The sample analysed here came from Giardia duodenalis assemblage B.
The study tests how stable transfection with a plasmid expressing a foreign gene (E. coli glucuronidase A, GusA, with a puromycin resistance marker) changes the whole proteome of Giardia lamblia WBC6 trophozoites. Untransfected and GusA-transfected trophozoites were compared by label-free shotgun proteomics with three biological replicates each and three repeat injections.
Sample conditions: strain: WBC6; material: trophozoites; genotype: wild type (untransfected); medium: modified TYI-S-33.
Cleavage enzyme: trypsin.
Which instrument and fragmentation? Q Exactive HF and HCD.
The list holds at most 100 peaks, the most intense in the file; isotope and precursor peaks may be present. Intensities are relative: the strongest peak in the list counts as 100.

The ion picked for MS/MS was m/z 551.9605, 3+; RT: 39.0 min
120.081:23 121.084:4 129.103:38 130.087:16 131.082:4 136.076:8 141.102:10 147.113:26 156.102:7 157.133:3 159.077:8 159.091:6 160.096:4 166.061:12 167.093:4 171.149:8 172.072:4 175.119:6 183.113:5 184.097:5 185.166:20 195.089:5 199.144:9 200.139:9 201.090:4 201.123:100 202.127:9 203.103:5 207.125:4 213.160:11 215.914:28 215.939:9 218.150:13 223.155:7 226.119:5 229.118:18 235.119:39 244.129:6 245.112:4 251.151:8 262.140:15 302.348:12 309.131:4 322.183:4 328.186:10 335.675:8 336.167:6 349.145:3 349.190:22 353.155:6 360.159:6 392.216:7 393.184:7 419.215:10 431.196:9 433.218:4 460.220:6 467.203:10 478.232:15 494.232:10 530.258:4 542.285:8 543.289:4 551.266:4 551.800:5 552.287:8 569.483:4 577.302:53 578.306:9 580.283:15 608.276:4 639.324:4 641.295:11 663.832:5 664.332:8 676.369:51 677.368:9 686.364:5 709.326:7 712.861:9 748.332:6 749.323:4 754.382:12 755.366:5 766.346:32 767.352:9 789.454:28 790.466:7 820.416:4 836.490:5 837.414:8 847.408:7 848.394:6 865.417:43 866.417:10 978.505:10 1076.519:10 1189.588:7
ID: SAGHNLEGVIVVEMAK (firm)
Theoretical neutral mass: 1652.8556 Da | Intensity explained: 64% | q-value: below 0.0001
Peak identities: y1-18 = 129.10, y1-17 = 130.09, a2 = 131.08, y1 = 147.11, b2 = 159.08, int(GH-28) = 167.09, int(VV-28) = 171.15, int(VI-28) = 185.17, int(GH) = 195.09, int(VV) = 199.14, y2-18 = 200.14, y2-17 = 201.12, y2-17 M+1 = 202.13, int(VI) = 213.16, y2 = 218.15, int(VE) = 229.12, int(GHN) = 309.13, int(VVE) = 328.19, y3 = 349.19, b4 = 353.16, int(VEM) = 360.16, int(VEMA) = 431.20, y4-18 = 460.22, b5 = 467.20, y4 = 478.23, int(HNLE) = 494.23, a6 = 552.29, y5 = 577.30, y5 M+1 = 578.31, b6 = 580.28, y6 = 676.37, y6 M+1 = 677.37, b7 = 709.33, b8-18 = 748.33, b8-17 = 749.32, b15^2+ = 754.38, b8 = 766.35, b8 M+1 = 767.35, y7 = 789.45, b9-18 = 847.41, b9-17 = 848.39, b9 = 865.42, b9 M+1 = 866.42, b10 = 978.51